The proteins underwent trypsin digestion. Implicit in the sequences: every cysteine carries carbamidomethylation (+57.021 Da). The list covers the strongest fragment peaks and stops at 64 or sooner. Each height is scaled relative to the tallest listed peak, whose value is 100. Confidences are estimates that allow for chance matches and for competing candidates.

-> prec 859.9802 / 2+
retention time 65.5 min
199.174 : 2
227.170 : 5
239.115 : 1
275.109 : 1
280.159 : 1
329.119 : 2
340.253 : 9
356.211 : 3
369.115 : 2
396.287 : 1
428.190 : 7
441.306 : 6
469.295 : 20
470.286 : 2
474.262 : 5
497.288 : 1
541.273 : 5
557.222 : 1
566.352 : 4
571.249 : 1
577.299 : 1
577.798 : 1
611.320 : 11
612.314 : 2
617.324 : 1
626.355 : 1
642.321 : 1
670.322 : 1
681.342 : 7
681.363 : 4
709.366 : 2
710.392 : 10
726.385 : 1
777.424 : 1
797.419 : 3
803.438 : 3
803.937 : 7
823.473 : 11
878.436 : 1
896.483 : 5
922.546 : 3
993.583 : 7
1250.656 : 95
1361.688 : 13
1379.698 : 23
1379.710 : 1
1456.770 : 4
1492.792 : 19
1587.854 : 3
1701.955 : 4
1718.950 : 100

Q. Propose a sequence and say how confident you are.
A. ILIEPCAVLVHAVER
Reliability: confident, 99%

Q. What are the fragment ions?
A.
- y4, 474.262
- y5, 611.320
- y6, 710.392
- y7, 823.473
- y8, 922.546
- y9, 993.583
- y9++, 497.288
- y10++, 577.299
- y11, 1250.656
- y12, 1379.710
- y13, 1492.792
- y14++, 803.438
- b2, 227.170
- b3, 340.253
- b4, 469.295
- b5, 566.352
- b6, 726.385
- b7, 797.419
- b8, 896.483
- y11-NH3++, 617.324
- y12-H2O, 1361.688
- y12-H2O++, 681.363
- y14-H2O, 1587.854
- a4, 441.306
- precursor, 1718.950
- PCAVL internal, 541.273
- y10++ 13C, 577.798

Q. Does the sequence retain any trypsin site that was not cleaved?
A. There are none.

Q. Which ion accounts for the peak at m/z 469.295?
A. The peak at m/z 469.295 is the ion b4, which here means the first 4 residues (ILIE), charge 1+.